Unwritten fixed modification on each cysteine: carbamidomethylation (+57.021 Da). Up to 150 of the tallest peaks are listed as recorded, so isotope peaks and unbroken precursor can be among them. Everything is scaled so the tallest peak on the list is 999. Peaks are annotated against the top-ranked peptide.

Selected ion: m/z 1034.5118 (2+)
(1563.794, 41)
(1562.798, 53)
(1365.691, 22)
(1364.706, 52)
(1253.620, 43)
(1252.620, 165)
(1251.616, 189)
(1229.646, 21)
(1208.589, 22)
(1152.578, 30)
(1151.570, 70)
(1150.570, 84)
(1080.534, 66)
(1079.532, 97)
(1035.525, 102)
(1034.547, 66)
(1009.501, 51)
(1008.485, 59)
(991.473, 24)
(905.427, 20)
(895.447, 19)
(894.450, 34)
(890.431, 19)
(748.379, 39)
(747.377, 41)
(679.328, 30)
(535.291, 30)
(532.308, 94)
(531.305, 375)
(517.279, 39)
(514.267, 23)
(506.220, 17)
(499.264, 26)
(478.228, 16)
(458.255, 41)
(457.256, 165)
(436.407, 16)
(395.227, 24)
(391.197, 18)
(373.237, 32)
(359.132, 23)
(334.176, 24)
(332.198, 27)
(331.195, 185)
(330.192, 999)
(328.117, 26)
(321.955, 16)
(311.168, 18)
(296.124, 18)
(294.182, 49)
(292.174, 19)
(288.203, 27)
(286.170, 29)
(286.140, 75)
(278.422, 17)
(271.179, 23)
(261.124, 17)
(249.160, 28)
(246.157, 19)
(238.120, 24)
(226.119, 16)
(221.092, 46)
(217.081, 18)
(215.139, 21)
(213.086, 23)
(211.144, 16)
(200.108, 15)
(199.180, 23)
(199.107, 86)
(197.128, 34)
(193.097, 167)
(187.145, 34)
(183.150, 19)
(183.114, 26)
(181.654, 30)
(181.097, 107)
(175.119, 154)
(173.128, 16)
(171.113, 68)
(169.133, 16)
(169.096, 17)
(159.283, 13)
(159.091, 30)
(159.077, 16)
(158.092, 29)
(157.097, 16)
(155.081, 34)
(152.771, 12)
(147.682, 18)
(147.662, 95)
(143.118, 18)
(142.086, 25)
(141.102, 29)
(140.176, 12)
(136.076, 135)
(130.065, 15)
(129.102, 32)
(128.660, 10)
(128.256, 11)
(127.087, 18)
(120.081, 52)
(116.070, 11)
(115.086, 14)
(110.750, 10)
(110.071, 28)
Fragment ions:
- 175.119: y1
- 288.203: y2
- 531.305: y4
- 747.377: y6
- 894.450: y7
- 1008.485: y8
- 1079.532: y9
- 1150.570: y10
- 1251.616: y11
- 1364.706: y12
- 1562.798: y14
- 221.092: b2
- 334.176: b3
- 391.197: b4
- 506.220: b5
- 158.092: y1-NH3
- 271.179: y2-NH3
- 457.256: y3-NH3
- 991.473: y8-NH3
- 193.097: a2
- 478.228: a5
- 143.118: internal-LG-CO
- 171.113: internal-LG
- 181.097: internal-PT-H2O
- 187.145: internal-TI-CO
- 197.128: internal-TI-H2O
- 199.107: internal-PT
- 213.086: internal-DP
- 215.139: internal-TI
- 217.081: internal-TD
- 286.140: internal-LGD
- 359.132: internal-DGW
- 120.081: imm F
- 136.076: imm Y
- 159.091: imm W
- 458.255: y3-NH3 iso1
- 532.308: y4 iso1
- 748.379: y6 iso1
- 895.447: y7 iso1
- 1080.534: y9 iso1
- 1151.570: y10 iso1
- 1152.578: y10 iso2
- 1252.620: y11 iso1
- 1253.620: y11 iso2
- 1563.794: y14 iso1
Match: GYLGDPTITAANFTDGWLR 99%
Calculated monoisotopic mass: 2067.0062 Da | Error: +1.4 ppm | Matched intensity: 53% | Bond coverage: 14 of 18 | Protein's organism: Mycobacterium tuberculosis | Precursor neutral mass: 2067.009 Da

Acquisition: The sample was sourced from Mycobacterium tuberculosis H37Rv. The digesting enzyme was trypsin. The peptides were measured on Orbitrap Eclipse.